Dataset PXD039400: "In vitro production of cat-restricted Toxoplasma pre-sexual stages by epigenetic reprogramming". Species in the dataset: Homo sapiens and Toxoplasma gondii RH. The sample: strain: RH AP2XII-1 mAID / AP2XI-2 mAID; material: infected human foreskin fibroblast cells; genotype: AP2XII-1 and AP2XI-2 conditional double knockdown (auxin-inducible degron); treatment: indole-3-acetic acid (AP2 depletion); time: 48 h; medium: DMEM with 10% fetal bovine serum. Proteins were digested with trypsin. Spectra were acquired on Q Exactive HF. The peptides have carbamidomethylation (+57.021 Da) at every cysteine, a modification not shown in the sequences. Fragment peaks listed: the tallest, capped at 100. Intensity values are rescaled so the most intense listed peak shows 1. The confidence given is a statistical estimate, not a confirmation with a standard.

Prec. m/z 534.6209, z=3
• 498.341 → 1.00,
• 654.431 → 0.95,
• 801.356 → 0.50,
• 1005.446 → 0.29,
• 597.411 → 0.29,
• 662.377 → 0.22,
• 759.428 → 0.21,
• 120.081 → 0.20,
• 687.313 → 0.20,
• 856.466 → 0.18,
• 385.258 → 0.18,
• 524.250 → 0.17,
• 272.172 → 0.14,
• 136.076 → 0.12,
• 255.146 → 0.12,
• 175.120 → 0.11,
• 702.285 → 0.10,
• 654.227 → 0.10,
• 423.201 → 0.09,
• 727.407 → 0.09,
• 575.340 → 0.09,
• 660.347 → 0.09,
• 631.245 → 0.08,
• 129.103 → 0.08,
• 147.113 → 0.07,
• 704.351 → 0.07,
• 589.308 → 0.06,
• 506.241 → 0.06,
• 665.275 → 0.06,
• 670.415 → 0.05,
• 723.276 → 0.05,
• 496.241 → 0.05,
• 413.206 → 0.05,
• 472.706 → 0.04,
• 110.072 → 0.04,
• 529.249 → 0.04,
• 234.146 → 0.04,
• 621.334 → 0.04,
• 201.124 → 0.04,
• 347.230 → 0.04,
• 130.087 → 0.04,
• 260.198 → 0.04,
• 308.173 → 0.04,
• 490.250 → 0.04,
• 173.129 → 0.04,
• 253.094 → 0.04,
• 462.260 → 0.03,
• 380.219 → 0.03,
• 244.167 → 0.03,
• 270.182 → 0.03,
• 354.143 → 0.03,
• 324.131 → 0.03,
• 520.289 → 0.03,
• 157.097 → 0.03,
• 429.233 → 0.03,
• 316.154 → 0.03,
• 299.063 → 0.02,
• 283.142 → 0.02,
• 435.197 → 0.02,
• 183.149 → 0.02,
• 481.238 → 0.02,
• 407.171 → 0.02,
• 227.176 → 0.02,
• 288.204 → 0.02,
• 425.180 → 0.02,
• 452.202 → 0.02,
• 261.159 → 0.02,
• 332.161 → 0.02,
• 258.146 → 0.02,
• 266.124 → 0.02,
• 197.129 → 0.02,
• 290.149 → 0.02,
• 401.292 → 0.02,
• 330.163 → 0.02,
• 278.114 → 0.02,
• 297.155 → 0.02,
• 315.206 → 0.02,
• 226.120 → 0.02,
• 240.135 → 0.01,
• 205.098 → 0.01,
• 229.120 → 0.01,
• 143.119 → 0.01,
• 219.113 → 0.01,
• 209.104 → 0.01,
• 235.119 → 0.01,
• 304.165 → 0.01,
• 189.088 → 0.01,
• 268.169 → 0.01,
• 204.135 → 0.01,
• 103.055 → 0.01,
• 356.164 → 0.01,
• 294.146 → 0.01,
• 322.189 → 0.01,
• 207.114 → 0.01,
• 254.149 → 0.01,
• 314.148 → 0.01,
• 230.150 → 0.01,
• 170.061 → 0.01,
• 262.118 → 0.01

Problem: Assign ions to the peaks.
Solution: y1 +R at 175.12; y2 +P at 272.17; y3 +L at 385.26; y4 +L at 498.34; y5 +V at 597.41; y6 +G at 654.43; b3 +VAH at 308.17; b4 +D at 423.20; b5 +T at 524.25; b6 +Y at 687.31; b7 +N at 801.36; b9 +FG at 1005.45; y2-NH3 at 255.15; b5-H2O at 506.24; a2 at 143.12; internal GV-CO at 129.10; internal GV at 157.10; internal FG at 205.10; internal AH at 209.10; internal LL at 227.18; internal HD at 253.09; internal NF at 262.12; internal GVL at 270.18; internal YN at 278.11; internal FGV at 304.17; internal AHD at 324.13; internal HDT at 354.14; internal YNF at 425.18; Imm-H at 110.07; Imm-F at 120.08; Imm-Y at 136.08

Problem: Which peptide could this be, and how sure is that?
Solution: VAHDTYNFGVLLPR
Match probability: 99%